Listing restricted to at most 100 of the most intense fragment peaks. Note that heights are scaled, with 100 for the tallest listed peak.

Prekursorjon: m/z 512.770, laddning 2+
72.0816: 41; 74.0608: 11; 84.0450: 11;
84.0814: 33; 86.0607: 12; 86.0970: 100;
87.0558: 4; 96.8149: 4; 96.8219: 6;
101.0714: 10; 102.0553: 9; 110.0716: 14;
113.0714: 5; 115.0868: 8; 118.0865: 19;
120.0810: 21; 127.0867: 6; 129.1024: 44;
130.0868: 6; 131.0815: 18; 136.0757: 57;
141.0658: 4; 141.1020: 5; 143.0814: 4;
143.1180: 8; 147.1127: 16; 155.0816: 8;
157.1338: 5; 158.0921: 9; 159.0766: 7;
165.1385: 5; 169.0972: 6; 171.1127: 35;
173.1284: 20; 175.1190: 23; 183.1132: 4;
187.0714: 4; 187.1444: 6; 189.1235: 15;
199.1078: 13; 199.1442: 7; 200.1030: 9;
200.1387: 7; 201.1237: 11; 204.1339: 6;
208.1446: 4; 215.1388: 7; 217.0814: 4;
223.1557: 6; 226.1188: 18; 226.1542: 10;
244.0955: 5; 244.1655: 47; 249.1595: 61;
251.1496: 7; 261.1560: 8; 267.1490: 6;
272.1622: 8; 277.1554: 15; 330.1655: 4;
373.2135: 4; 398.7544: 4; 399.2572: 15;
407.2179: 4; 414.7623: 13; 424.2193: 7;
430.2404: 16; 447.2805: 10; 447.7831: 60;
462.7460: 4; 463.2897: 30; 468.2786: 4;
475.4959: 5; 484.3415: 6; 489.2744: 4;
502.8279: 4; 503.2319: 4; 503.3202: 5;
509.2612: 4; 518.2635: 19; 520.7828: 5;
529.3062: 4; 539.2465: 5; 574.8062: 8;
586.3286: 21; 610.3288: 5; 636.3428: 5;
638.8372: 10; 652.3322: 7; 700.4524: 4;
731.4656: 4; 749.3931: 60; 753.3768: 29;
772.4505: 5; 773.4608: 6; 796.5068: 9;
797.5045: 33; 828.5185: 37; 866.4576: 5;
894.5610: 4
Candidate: (cam)-TLTLDYNK
Match confidence: 0.70
Interpreted peaks: 86.0970: imm L/I, 136.0757: imm Y, 244.1655: a2, 129.1024: y1-18, 84.0814: imm K-17, 753.3768: y6, 131.0815: a1, 147.1127: y1, 74.0608: imm T, 272.1622: b2, 261.1560: y2, 424.2193: y3, 652.3322: y5, 159.0766: b1, 130.0868: y1-17, 866.4576: y7, 539.2465: y4, 373.2135: b3, 87.0558: imm N, 330.1655: internal-TLD, 468.2786: b4-18

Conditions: The sample: organism: Synechococcus; treatment: uninfected. Proteins were proteolysed with trypsin. Which instrument and fragmentation? Q Exactive and HCD.